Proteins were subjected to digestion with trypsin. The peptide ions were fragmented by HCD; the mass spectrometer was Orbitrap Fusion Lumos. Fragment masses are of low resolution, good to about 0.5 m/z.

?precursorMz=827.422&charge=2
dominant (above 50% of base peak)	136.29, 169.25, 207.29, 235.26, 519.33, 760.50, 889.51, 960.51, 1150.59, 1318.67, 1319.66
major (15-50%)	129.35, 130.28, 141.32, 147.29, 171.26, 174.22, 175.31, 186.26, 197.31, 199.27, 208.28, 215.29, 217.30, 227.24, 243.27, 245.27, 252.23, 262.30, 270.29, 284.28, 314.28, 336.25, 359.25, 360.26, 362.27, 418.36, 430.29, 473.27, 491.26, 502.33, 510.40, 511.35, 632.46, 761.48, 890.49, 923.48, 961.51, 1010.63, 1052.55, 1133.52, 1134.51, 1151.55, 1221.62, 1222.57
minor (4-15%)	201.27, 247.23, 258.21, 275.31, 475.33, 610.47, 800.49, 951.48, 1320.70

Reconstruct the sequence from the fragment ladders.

The uncharged mass of the precursor at m/z 827.422 (2+) is 1652.829 Da.

We read the y series from the C-terminus, starting from water plus a proton (19.018):
y2 262.30: +243.28 = a gap (could be D + K/Q, or E + N, or G + W, or R + S, in either order)
y? 418.36: +156.06 = a gap (could be R, or G + V, in either order)
y? 519.33: +100.97 = T
y? 632.46: +113.13 = L/I
y? 760.50: +128.04 = K/Q
y? 889.51: +129.01 = E
y? 960.51: +71.00 = A
y? 1150.59: +190.08 = a stretch of undetermined residues
y? 1221.62: +71.03 = A
y? 1318.67: +97.05 = P
The whole peptide (MH+) lies 335.17 above the last y ion, matching a stretch of undetermined residues

In the b series, reading runs from the N-terminus and begins at a proton (1.007):
b2 235.26: +234.25 = a gap (could be A + Y, or F + S, or H + P, or M(+15.99) + S, in either order)
b3 336.25: +100.99 = T

What the steps support is <gap 234.25>TPA<gap 190.08>AE(K/Q)LT<gap 156.06><gap 243.28>; they leave the rest open. Read L as L or I.

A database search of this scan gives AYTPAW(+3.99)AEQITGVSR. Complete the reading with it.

234.25 Da is AY, whose residues add up to 234.100.
190.08 Da is W(+3.99), whose residues add up to 190.074.
156.06 Da is GV, whose residues add up to 156.090.
243.28 Da is SR, whose residues add up to 243.133.
Calculated mass 1652.816 Da; observed 1652.829 Da.

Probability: 90%
Labelled peaks:
136.29  Imm-Y
207.29  a2
235.26  b2
262.30  y2
336.25  b3
418.36  y4
502.33  y5-17
519.33  y5
632.46  y6
760.50  y7
761.48  y7 iso1
889.51  y8
890.49  y8 iso1
960.51  y9
961.51  y9 iso1
1150.59  y10
1151.55  y10 iso1
1221.62  y11
1222.57  y11 iso1
1318.67  y12
1319.66  y12 iso1